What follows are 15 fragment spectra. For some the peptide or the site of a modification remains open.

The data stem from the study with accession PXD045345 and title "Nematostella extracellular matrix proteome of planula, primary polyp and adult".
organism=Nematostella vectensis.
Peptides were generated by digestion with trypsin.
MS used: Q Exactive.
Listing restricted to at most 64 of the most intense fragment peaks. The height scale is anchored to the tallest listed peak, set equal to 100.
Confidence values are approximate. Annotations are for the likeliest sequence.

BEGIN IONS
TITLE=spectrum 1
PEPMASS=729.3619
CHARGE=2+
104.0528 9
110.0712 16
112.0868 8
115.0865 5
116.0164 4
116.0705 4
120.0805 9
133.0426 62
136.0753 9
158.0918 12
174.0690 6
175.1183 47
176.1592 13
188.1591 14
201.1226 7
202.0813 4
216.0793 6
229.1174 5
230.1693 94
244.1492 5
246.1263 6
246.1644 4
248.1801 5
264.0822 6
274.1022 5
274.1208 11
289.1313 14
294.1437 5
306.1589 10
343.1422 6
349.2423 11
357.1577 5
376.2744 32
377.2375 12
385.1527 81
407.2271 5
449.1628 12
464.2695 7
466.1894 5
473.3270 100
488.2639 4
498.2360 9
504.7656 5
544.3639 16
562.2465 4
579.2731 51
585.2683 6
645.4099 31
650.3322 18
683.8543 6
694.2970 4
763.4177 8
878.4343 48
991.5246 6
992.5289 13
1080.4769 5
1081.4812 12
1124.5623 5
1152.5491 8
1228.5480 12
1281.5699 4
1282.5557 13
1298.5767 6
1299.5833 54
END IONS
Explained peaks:
whole tag	230.1693
immonium C(cam)	133.0426
y4	579.2731
b6	878.4343
y1	175.1183
b4	650.3322
y2-NH3	289.1313
b7 isotope	992.5289
y1-NH3	158.0918
y3-NH3	449.1628
y9 isotope	1081.4812
b1	377.2375
a1	349.2423
y2	306.1589
immonium M	104.0528
immonium F	120.0805
immonium R-NH3	112.0868
b5	763.4177
b2	464.2695
b7	991.5246
internal-SDA	274.1022
y9	1080.4769
y3	466.1894
y4-NH3	562.2465
y5	694.2970
Peptide call: [+229.1629]-FSDALDLC[+57.0215]MR via the M+1 peak
Confidence: confident
Mods: a TMT 6/10/11-plex tag on the N-terminus and carbamidomethylation on C8; Intensity explained: 47%; Protein: Intraflagellar transport protein 140 homolog (NEMVEDRAFT_v1g122551, A7SLF0); Residues the ladder does not order: D3-A4

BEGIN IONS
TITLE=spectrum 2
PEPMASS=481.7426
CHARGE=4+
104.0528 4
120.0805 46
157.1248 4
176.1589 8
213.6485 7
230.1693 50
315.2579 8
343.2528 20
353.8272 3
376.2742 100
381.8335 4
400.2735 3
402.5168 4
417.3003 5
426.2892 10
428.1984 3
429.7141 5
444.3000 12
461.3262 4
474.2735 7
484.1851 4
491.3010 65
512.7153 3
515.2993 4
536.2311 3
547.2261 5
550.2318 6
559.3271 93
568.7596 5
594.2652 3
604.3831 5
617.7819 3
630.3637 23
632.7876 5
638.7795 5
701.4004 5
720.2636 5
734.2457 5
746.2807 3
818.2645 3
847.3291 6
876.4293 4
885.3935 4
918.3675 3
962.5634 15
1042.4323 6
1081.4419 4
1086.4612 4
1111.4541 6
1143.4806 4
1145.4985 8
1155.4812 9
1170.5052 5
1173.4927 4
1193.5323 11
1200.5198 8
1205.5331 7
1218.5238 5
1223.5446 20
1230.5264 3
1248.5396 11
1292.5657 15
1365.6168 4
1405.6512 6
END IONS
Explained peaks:
y1	376.2742
b3	559.3271
y2	491.3010
whole tag	230.1693
immonium F	120.0805
b4	630.3637
y8	1223.5446
b1	343.2528
b2	444.3000
b2-H2O	426.2892
b9-H2O	1155.4812
a1	315.2579
a9	1145.4985
y2-NH3	474.2735
y8-H2O	1205.5331
y3	604.3831
b5	701.4004
y7 2+	568.7596
b8	1086.4612
immonium M	104.0528
y10	1365.6168
b9	1173.4927
Peptide call: [+229.1629]-ITDAASMESFIDK[+229.1629] and a calcium ion in place of two protons (+37.947 Da), position not fixed by the fragments
Confidence: probable
Protein: Uncharacterized protein (NEMVEDRAFT_v1g213259, A7SJL2)

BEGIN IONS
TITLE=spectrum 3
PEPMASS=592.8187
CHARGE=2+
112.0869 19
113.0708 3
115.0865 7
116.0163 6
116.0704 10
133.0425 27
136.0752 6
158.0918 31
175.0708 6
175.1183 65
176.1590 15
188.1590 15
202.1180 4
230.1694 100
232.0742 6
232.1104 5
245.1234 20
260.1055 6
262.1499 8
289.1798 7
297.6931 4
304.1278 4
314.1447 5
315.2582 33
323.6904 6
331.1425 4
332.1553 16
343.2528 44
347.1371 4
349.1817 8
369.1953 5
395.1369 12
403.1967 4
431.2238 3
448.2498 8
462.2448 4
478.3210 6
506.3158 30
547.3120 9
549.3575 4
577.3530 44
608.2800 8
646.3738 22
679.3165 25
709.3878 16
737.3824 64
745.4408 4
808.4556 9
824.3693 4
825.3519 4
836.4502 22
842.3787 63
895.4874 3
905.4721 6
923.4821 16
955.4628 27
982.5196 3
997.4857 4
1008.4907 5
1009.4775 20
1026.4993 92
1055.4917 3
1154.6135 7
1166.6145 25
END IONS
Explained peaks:
whole tag	230.1694
y1	175.1183
b4	737.3824
y7	842.3787
b1	343.2528
b3	577.3530
a1	315.2582
y1-NH3	158.0918
b2	506.3158
immonium C(cam)	133.0425
y6	679.3165
b5	836.4502
y2-NH3	245.1234
immonium R-NH3	112.0869
y3-NH3	332.1553
a4	709.3878
b6	923.4821
internal-YAC[+57.0215]	395.1369
a5	808.4556
y5	608.2800
y4	448.2498
y2	262.1499
y3	349.1817
immonium Y	136.0752
a2	478.3210
internal-SS	175.0708
internal-AC[+57.0215]	232.0742
internal-C[+57.0215]V	260.1055
b6-H2O	905.4721
internal-C[+57.0215]V-CO	232.1104
internal-C[+57.0215]VS	347.1371
y7-NH3	825.3519
a3	549.3575
internal-AC[+57.0215]V	331.1425
y7-H2O	824.3693
y4-NH3	431.2238
a6	895.4874
Peptide call: [+229.1629]-LYAC[+57.0215]VSSR
Confidence: confident
Mods: a TMT 6/10/11-plex tag on the N-terminus and carbamidomethylation on C4; Intensity explained: 70%; Protein: 40S ribosomal protein S8 (NEMVEDRAFT_v1g195152, A7T0C1); Residues the ladder does not order: none

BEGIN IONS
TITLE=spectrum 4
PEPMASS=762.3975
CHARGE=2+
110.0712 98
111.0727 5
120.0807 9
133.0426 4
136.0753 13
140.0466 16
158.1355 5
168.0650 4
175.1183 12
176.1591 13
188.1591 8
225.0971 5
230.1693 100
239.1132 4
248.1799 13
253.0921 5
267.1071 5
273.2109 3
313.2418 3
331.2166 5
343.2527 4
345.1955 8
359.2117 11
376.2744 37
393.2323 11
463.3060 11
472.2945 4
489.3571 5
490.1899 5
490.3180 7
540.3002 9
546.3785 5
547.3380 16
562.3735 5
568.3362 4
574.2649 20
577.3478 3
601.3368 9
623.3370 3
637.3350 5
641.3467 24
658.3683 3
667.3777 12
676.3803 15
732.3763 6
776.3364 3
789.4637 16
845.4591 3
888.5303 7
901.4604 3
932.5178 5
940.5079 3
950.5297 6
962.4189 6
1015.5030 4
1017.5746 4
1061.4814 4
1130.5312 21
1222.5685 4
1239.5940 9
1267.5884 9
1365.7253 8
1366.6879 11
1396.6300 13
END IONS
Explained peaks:
whole tag	230.1693
y1	376.2744
b3	574.2649
y2	463.3060
b1	345.1955
b5	962.4189
y5	950.5297
y3	562.3735
y5-H2O	932.5178
b6	1061.4814
b4	776.3364
Peptide call: [+229.1629]-DNDW[+15.9949]WVSK[+229.1629]
Confidence: likely

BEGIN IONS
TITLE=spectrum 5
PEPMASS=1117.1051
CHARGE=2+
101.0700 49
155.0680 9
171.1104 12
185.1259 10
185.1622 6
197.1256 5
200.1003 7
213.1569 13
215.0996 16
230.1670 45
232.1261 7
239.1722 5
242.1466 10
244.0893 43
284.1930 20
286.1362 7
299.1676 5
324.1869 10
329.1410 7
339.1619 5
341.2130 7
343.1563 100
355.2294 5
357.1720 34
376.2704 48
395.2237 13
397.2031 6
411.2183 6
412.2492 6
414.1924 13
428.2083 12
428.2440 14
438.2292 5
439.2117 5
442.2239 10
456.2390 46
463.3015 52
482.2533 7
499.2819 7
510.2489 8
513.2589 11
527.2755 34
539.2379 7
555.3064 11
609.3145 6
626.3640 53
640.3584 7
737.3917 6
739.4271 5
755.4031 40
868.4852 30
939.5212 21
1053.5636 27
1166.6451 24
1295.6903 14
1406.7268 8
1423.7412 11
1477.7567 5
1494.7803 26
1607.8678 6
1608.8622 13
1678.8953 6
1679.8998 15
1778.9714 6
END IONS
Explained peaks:
b3	343.1563
y3	626.3640
y2	463.3015
immonium Q	101.0700
y1	376.2704
b4	456.2390
whole tag	230.1670
internal-DQ	244.0893
y4	755.4031
internal-DQI	357.1720
y5	868.4852
y7	1053.5636
y11	1494.7803
y8	1166.6451
y6	939.5212
internal-IVA	284.1930
b2	215.0996
y9	1295.6903
a4	428.2440
internal-IV	213.1569
internal-VA	171.1104
internal-ELNA	428.2083
b5	555.3064
y10	1423.7412
internal-AI	185.1259
internal-QI	242.1466
internal-IAQE	442.2239
y10-NH3	1406.7268
internal-AQE	329.1410
internal-AQ	200.1003
internal-QIV	341.2130
internal-QIVA	412.2492
b6-NH3	609.3145
y13	1678.8953
y4-H2O	737.3917
internal-IV-CO	185.1622
b4-NH3	439.2117
internal-VAIA	355.2294
y11-NH3	1477.7567
b4-H2O	438.2292
internal-LNA	299.1676
b7	739.4271
Peptide call: VDQIVAIAQELNALEYSK[+229.1629]
Confidence: probable
Mods: a TMT 6/10/11-plex tag on K18; Intensity explained: 81%; Residues the ladder does not order: V1-D2, A6-I7

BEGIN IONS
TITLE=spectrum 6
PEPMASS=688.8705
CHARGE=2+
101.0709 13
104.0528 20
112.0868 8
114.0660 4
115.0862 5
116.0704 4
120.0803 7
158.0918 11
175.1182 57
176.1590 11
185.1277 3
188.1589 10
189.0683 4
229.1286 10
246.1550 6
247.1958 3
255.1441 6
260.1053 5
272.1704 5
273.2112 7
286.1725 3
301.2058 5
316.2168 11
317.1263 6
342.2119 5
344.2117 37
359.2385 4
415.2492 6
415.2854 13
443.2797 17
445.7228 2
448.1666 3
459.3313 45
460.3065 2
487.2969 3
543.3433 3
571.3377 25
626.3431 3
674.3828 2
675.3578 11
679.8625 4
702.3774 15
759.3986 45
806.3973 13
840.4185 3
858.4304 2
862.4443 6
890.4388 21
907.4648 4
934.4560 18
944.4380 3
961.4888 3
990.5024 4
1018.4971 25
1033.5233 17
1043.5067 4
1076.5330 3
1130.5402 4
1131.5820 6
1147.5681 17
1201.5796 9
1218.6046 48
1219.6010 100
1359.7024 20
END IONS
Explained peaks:
y1	175.1182
immonium M	104.0528
y1-NH3	158.0918
immonium R-NH3	112.0868
a1	273.2112
immonium F	120.0803
b2	415.2492
y2-NH3	255.1441
b1	301.2058
y2	272.1704
b4	626.3431
y8	961.4888
b6-H2O	840.4185
b6	858.4304
Peptide call: [+229.1629]-ANPNMTFVPR via the M+1 peak
Confidence: confident
Mods: a TMT 6/10/11-plex tag on the N-terminus; Intensity explained: 18%; Protein: Alpha-1,4 glucan phosphorylase (NEMVEDRAFT_v1g246875, A7SR65); Residues the ladder does not order: P3-N4, M5-T6, F7-V8

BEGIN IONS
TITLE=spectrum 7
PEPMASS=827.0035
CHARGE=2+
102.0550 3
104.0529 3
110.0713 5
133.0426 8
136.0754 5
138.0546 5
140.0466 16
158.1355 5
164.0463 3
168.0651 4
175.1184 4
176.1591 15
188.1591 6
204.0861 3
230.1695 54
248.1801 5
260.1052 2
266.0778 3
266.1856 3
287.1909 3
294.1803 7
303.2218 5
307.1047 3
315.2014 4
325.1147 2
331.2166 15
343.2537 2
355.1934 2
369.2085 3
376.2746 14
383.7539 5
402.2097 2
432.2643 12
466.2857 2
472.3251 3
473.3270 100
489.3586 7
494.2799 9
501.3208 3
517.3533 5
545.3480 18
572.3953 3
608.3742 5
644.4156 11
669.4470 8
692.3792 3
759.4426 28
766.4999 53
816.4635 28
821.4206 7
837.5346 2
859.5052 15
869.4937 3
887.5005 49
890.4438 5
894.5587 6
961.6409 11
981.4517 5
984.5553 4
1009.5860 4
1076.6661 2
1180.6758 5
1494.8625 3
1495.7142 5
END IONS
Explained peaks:
y2	473.3270
whole tag	230.1695
y5	766.4999
b7	887.5005
b5	759.4426
b6	816.4635
b3	545.3480
a7	859.5052
b1	331.2166
y1	376.2746
b2	432.2643
b4	644.4156
y4	669.4470
internal-PPV	294.1803
y7	894.5587
a3	517.3533
b10	1180.6758
a1	303.2218
b8	984.5553
y8	1009.5860
y3	572.3953
b7-H2O	869.4937
y6	837.5346
Peptide call: [+229.1629]-TTLVDGAPPVPK[+229.1629]
Confidence: confident
Mods: a TMT 6/10/11-plex tag on the N-terminus and a TMT 6/10/11-plex tag on K12; Intensity explained: 70%; Protein: Uncharacterized protein (NEMVEDRAFT_v1g240988, A7RVK1); Residues the ladder does not order: none

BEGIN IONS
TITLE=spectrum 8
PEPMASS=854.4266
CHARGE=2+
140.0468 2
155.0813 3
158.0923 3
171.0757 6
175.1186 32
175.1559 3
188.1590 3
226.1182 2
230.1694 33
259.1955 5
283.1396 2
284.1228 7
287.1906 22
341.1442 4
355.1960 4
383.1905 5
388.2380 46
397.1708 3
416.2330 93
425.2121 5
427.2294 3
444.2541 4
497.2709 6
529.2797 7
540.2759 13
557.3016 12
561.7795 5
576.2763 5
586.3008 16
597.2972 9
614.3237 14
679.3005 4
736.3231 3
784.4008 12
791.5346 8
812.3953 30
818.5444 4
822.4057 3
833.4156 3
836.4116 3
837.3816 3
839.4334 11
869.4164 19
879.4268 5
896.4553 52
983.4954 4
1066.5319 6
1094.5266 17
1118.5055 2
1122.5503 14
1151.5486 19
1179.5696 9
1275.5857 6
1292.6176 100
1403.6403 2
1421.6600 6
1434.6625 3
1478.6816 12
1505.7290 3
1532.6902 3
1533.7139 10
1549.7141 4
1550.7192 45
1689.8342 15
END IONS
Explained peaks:
y13	1292.6176
b2	416.2330
y9	896.4553
a2	388.2380
whole tag	230.1694
y1	175.1186
b6	812.3953
b1	287.1906
b7	869.4164
b10	1151.5486
b9	1094.5266
b4	586.3008
y6	614.3237
y11	1122.5503
y5-NH3	540.2759
y5	557.3016
a6	784.4008
y8	839.4334
y6-NH3	597.2972
y12	1179.5696
internal-GPE	284.1228
b3	529.2797
y13-NH3	1275.5857
internal-P[+15.9949]G	171.0757
a9	1066.5319
y14	1421.6600
a1	259.1955
internal-P[+15.9949]P[+15.9949]GV	383.1905
y11 2+	561.7795
y9-NH3	879.4268
y4	444.2541
internal-GPEG	341.1442
y1-NH3	158.0923
internal-EP[+15.9949]GP	397.1708
y4-NH3	427.2294
y8-NH3	822.4057
internal-GP	155.0813
b13	1434.6625
internal-GPQ	283.1396
y14-H2O	1403.6403
internal-PQ	226.1182
Peptide call: [+229.1629]-GEP[+15.9949]GPEGPQGP[+15.9949]P[+15.9949]GVR
Confidence: likely

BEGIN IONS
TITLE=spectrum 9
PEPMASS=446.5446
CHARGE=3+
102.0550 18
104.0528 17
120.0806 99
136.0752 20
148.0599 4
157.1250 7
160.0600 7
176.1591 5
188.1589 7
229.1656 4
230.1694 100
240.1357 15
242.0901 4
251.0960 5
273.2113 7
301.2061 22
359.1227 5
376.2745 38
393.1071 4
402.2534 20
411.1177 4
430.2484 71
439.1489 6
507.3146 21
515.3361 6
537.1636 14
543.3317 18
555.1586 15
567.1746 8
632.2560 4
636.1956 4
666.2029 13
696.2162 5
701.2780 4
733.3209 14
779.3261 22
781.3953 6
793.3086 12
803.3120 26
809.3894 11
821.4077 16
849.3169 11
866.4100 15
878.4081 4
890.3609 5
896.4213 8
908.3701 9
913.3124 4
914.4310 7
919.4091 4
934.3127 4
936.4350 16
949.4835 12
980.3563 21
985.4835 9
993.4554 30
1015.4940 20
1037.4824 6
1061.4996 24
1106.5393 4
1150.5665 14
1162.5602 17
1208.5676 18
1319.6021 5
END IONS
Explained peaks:
whole tag	230.1694
immonium F	120.0806
b2	430.2484
b1	301.2061
a2	402.2534
b3	543.3317
immonium E	102.0550
b5	809.3894
y7	908.3701
b6	896.4213
a1	273.2113
a5	781.3953
a3	515.3361
y5	696.2162
y7-H2O	890.3609
b6-H2O	878.4081
y1	148.0599
Peptide call: [+229.1629]-AELVESFFE with a potassium ion in place of a proton (+37.956 Da); the site is not settled
Confidence: probable
Protein: Thioredoxin domain-containing protein 17 (NEMVEDRAFT_v1g165587, A7S2D0)

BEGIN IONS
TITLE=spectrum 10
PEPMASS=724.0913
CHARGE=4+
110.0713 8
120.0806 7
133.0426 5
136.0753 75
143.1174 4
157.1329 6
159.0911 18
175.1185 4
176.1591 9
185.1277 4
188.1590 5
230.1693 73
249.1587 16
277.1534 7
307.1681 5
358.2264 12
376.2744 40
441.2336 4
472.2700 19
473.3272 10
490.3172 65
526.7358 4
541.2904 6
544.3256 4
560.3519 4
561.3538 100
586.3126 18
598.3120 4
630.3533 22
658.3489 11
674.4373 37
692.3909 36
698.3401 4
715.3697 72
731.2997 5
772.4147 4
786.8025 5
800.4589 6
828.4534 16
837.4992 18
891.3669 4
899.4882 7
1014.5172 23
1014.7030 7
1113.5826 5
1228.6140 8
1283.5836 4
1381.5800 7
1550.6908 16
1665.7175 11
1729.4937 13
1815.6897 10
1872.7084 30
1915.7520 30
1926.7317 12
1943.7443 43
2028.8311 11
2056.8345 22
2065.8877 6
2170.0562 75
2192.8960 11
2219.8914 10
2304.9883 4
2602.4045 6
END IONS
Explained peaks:
y3	561.3538
immonium Y	136.0753
whole tag	230.1693
b4	715.3697
y2	490.3172
b15	1943.7443
y1	376.2744
y4	674.4373
b14	1872.7084
a15	1915.7520
b7	1014.5172
a3	630.3533
b16	2056.8345
b2	472.2700
y5	837.4992
immonium W	159.0911
b5	828.4534
internal-LY-CO	249.1587
b1	358.2264
b15-NH3	1926.7317
b3	658.3489
a16	2028.8311
y12	1665.7175
b13	1815.6897
b17	2219.8914
b9	1228.6140
b6	899.4882
internal-LY	277.1534
b10	1381.5800
internal-IA-CO	157.1329
a5	800.4589
y16	2065.8877
b8	1113.5826
immonium C(cam)	133.0426
internal-IA	185.1277
y3-NH3	544.3256
b4-NH3	698.3401
Peptide call: [+229.1629]-QNWGIADVDDC[+57.0215]C[+57.0215]NGALYLANK[+229.1629] + a potassium ion in place of a proton (+37.956 Da) (site open)
Confidence: probable
Protein: Peptidase S9 prolyl oligopeptidase catalytic domain-containing protein (NEMVEDRAFT_v1g163628, A7RWV1)

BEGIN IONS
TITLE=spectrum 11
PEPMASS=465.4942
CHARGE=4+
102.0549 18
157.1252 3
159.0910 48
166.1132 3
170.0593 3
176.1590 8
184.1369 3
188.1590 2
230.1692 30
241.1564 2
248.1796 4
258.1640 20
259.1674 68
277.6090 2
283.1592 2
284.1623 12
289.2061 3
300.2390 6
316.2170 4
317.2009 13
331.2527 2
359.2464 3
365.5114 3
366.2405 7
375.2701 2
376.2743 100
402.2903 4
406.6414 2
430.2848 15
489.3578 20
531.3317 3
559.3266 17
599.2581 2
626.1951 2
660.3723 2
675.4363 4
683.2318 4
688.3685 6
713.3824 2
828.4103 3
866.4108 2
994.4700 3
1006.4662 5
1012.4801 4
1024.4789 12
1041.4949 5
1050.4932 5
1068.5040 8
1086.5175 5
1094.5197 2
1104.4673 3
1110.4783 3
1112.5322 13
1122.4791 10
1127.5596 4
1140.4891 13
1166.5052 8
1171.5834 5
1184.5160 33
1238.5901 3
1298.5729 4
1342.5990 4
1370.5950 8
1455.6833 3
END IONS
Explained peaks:
y1	376.2743
immonium W	159.0910
b8	1184.5160
whole tag	230.1692
y2	489.3578
immonium E	102.0549
b3	559.3266
b2	430.2848
b1	317.2009
b8-H2O	1166.5052
b9	1370.5950
b4	688.3685
y7	1171.5834
a2	402.2903
a9	1342.5990
y3	675.4363
a3	531.3317
y1-NH3	359.2464
a1	289.2061
a4	660.3723
Peptide call: [+229.1629]-SLEELTEDWLK[+229.1629] + a calcium ion in place of two protons (+37.947 Da) (site open)
Confidence: probable
Protein: ADF-H domain-containing protein (NEMVEDRAFT_v1g174161, A7STG9)

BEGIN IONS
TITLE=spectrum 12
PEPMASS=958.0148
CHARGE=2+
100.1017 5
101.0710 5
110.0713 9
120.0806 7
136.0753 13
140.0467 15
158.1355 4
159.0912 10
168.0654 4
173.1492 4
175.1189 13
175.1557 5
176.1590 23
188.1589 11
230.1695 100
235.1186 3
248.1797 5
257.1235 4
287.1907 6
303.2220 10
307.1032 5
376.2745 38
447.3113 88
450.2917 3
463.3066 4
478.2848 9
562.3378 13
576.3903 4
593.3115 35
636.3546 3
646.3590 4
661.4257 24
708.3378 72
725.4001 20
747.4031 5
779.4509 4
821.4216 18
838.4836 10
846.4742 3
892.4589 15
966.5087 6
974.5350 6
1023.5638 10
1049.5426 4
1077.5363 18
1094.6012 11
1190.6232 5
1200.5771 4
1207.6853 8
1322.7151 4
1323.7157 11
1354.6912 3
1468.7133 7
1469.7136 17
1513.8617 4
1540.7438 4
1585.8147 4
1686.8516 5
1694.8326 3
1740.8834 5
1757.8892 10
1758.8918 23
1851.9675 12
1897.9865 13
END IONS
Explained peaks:
whole tag	230.1695
y2	447.3113
b4	708.3378
y1	376.2745
b3	593.3115
y4	725.4001
b8	1077.5363
b5	821.4216
b6	892.4589
immonium Y	136.0753
y3	562.3378
y8	1094.6012
y7	1023.5638
a1	303.2220
y5	838.4836
b2	478.2848
y9	1207.6853
b11	1468.7133
immonium F	120.0806
immonium Q	101.0710
b9	1190.6232
a8	1049.5426
internal-AGQ	257.1235
y10	1322.7151
a2	450.2917
Peptide call: [+229.1629]-TFDDIAGQIYDAK[+229.1629]
Confidence: confident
Mods: a TMT 6/10/11-plex tag on the N-terminus and a TMT 6/10/11-plex tag on K13; Intensity explained: 64%; Protein: Uncharacterized protein (NEMVEDRAFT_v1g207976, A7S7G8); Residues the ladder does not order: T1-F2, G7-Q8

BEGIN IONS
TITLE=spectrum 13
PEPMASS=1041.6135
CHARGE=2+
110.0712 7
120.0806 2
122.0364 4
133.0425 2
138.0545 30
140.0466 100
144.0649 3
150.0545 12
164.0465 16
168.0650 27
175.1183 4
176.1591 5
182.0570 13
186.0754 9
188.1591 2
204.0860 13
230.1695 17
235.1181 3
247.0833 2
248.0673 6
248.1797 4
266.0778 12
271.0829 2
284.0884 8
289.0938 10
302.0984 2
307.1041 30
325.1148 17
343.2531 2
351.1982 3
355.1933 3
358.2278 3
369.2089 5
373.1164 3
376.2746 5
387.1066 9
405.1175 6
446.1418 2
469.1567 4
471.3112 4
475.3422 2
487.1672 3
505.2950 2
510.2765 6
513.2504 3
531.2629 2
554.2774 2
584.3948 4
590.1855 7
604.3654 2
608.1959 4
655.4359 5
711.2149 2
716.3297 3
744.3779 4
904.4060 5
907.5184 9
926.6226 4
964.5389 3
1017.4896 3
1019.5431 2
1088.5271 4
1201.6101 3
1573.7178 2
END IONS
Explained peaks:
whole tag	230.1695
immonium H	110.0712
y1	376.2746
y6	926.6226
b1	358.2278
b2	505.2950
y2	475.3422
b3	604.3654
immonium F	120.0806
Peptide call: [+229.1629]-QFVEEGVHPQIIVK[+229.1629] via the M+1 peak
Confidence: likely

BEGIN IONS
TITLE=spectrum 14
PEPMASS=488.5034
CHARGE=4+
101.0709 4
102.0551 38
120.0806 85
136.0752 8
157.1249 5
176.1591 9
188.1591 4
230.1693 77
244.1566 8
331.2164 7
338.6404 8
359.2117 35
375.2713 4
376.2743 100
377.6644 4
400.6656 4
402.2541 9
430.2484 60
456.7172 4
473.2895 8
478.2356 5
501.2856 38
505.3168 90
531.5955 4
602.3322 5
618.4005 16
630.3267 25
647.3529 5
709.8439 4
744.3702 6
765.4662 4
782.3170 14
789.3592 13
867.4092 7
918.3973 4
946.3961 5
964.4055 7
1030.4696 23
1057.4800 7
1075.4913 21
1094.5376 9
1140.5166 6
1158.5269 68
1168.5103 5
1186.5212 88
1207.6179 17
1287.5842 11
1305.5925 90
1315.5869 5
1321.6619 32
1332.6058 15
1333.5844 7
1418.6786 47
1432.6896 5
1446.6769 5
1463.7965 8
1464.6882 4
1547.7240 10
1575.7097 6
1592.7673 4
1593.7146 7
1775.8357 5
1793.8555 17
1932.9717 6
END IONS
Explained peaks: none made
Peptide call: unidentified

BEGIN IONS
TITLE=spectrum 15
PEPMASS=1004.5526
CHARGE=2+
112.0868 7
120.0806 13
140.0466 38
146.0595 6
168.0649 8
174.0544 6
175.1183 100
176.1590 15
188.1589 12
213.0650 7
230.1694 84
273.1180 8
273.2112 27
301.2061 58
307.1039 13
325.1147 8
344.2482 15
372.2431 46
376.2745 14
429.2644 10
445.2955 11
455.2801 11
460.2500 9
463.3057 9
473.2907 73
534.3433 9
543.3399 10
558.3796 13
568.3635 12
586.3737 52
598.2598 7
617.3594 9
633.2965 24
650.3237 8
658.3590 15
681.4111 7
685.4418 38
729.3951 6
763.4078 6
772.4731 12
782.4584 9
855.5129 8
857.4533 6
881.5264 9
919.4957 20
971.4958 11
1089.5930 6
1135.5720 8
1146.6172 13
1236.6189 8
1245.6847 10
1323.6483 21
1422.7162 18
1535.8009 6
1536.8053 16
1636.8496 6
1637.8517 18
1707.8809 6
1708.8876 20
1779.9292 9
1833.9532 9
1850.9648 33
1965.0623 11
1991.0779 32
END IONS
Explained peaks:
y1	175.1183
whole tag	230.1694
b3	473.2907
b1	301.2061
b4	586.3737
b2	372.2431
b5	685.4418
a1	273.2112
y5-NH3	633.2965
y12	1323.6483
y8	919.4957
y13	1422.7162
a2	344.2482
b10	1146.6172
a4	558.3796
b4-H2O	568.3635
b6	772.4731
a3	445.2955
b3-H2O	455.2801
b11	1245.6847
y4	460.2500
y2-NH3	273.1180
b7-H2O	855.5129
y10	1135.5720
y5	650.3237
y11	1236.6189
immonium R-NH3	112.0868
b9	1089.5930
y6	763.4078
y14	1535.8009
y15	1636.8496
y16	1707.8809
Peptide call: [+229.1629]-AATIVSTSEGVIW[+3.9949]GLDR
Confidence: probable
Mods: a TMT 6/10/11-plex tag on the N-terminus and oxidation to kynurenine on W13; Intensity explained: 65%; Protein: cAMP-dependent protein kinase type II regulatory subunit (NEMVEDRAFT_v1g169332, A7SDH8); Residues the ladder does not order: S8-E9, G14-D16